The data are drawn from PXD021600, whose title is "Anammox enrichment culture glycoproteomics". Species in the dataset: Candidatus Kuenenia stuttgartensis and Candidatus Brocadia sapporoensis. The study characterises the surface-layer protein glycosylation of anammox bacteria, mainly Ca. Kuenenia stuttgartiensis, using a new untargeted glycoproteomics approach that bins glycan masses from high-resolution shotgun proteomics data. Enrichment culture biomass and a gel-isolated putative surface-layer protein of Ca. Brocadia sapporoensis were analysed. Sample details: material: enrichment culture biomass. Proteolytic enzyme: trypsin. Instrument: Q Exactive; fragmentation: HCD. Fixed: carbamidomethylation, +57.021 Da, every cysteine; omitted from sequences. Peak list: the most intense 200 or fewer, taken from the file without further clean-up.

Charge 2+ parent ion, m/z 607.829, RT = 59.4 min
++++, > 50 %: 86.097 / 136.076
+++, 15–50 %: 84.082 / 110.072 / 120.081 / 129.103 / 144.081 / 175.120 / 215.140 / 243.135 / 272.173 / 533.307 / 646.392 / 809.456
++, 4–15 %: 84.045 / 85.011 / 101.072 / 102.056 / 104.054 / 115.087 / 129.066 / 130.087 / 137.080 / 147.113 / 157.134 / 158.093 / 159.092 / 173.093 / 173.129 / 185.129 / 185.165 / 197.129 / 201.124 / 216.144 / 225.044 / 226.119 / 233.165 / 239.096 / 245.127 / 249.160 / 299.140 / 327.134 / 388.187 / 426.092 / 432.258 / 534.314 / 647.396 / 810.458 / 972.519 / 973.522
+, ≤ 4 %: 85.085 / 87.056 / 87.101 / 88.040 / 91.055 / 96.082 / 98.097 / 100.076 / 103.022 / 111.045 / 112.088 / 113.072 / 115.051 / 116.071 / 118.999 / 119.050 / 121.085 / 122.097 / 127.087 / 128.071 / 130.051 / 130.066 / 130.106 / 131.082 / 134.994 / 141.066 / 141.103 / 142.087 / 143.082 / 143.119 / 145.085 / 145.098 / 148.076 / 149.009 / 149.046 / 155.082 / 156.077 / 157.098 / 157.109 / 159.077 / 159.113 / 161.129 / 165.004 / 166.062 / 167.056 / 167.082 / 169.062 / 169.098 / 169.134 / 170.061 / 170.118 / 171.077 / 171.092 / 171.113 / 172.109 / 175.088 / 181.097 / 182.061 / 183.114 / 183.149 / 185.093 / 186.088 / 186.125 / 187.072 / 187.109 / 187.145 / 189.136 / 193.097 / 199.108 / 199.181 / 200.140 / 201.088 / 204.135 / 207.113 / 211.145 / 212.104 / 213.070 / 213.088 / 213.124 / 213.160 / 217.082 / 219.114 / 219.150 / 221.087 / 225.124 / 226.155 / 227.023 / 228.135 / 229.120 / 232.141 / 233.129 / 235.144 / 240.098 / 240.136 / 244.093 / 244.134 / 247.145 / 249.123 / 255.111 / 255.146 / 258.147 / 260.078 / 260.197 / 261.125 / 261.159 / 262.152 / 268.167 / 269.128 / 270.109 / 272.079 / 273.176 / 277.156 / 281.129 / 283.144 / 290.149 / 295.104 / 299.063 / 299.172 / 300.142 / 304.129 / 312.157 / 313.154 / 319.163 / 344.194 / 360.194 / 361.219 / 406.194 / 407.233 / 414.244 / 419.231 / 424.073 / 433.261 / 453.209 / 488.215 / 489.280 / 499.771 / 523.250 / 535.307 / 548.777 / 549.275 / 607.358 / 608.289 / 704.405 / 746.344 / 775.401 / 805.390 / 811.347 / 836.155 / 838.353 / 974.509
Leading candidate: EIYYITAVSR
Assignment confidence: very strong, 99%
Formula: C56H87N13O17 | Calculated monoisotopic mass: 1213.6343 Da | Cleavages seen: 8 of 9 | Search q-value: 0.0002 | Source protein: Chaperone protein HtpG (HtpG, Q1PZN3) | Location: 420-429 | Organism: Kuenenia stuttgartiensis
Peak labels: 175.120: y1 +R, 262.152: y2 +S, 361.219: y3 +V, 432.258: y4 +A, 533.307: y5 +T, 646.392: y6 +I, 809.456: y7 +Y, 972.519: y8 +Y, 243.135: b2 +EI, 406.194: b3 +Y, 157.109: y1-H2O, 158.093: y1-NH3, 245.127: y2-NH3, 344.194: y3-NH3, 414.244: y4-H2O, 225.124: b2-H2O, 388.187: b3-H2O, 102.056: a1, 215.140: a2, 143.119: int. AV-CO, 145.098: int. TA-CO, 155.082: int. TA-H2O, 159.113: int. VS-CO, 169.098: int. VS-H2O, 171.113: int. AV, 173.093: int. TA, 187.109: int. VS, 240.136: int. AVS-H2O, 249.160: int. IY-CO, 258.147: int. AVS, 277.156: int. IY, 299.140: int. YY-CO, 327.134: int. YY, 84.045: imm(E-H2O), 86.097: imm(L/I), 112.088: imm(R-NH3), 136.076: imm(Y), 87.101: imm(L/I) M+1, 137.080: imm(Y) M+1, 216.144: a2 M+1, 300.142: int. YY-CO M+1, 433.261: y4 M+1, 534.314: y5 M+1, 647.396: y6 M+1, 810.458: y7 M+1, 973.522: y8 M+1